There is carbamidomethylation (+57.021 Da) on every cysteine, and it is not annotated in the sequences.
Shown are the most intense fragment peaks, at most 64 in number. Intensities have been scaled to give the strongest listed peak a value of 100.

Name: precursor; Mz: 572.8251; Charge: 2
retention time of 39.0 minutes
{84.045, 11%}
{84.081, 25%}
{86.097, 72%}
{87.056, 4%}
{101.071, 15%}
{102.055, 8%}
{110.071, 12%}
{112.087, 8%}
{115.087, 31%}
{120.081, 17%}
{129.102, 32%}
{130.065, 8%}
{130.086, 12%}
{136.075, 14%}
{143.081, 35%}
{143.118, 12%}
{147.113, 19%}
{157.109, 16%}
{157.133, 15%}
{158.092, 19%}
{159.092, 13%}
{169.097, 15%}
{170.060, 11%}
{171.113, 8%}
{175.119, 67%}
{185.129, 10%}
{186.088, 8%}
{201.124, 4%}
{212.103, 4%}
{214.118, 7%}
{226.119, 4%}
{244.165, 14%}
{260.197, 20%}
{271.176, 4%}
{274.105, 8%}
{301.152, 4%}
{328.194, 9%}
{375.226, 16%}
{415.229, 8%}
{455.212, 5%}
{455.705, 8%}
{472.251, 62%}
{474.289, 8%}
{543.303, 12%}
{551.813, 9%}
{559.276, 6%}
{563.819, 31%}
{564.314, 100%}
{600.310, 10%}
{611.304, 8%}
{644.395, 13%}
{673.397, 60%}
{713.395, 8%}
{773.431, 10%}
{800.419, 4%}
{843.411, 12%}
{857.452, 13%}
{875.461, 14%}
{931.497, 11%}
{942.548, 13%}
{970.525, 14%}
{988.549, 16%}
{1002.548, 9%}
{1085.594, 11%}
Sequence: RLSDQISGLR [0.99]
PTMs: none
Chemical formula: C47H85N17O16
Mass error: -0.3 ppm
Explained intensity: 54%
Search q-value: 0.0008
Neutral mass: 1143.636 Da
Labelled peaks: 175.12 (y1); 673.40 (y6); 875.46 (y8); 988.55 (y9); 472.25 (b4); 600.31 (b5); 713.40 (b6); 800.42 (b7); 857.45 (b8); 970.53 (b9); 157.11 (y1-H2O); 158.09 (y1-NH3); 271.18 (y2-NH3); 328.19 (y3-NH3); 415.23 (y4-NH3); 563.82 (precursor-H2O++); 564.31 (precursor-NH3++); 143.12 (int. GL-CO); 171.11 (int. GL); 201.12 (int. LS); 84.05 (imm(Q-NH3)); 86.10 (imm(L/I)); 101.07 (imm(Q)); 112.09 (imm(R-NH3))

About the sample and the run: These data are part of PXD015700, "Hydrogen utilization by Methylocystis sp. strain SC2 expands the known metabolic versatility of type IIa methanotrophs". Derived from Methylocystis hydrogenophila. Experimental condition: strain: SC2; material: cells. Proteins were digested with trypsin. Instrument of acquisition: Q Exactive.